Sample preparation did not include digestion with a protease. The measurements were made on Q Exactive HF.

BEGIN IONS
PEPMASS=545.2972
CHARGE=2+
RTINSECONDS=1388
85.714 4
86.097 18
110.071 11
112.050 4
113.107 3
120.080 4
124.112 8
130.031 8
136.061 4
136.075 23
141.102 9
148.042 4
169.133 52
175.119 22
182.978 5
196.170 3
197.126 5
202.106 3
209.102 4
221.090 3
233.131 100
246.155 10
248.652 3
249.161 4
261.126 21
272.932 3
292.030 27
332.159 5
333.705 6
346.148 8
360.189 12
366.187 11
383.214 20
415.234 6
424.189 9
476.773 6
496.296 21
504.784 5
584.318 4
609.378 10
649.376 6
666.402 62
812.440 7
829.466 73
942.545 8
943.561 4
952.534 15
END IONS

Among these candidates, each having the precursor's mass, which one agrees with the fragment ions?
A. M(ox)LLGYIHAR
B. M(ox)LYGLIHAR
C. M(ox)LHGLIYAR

B

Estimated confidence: 0.99
Annotation: 175.119 is y1, 246.155 is y2, 383.214 is y3, 496.296 is y4, 248.652 is y4^2, 609.378 is y5, 666.402 is y6, 333.705 is y6^2, 829.466 is y7, 415.234 is y7^2, 942.545 is y8, 261.126 is b2, 424.189 is b3, 366.187 is y3-17, 649.376 is y6-17, 812.440 is y7-17, 197.126 is b2-64, 360.189 is b3-64, 233.131 is a2, 209.102 is HA internal, 221.090 is YG internal, 86.097 is Imm-L/I, 110.071 is Imm-H, 136.075 is Imm-Y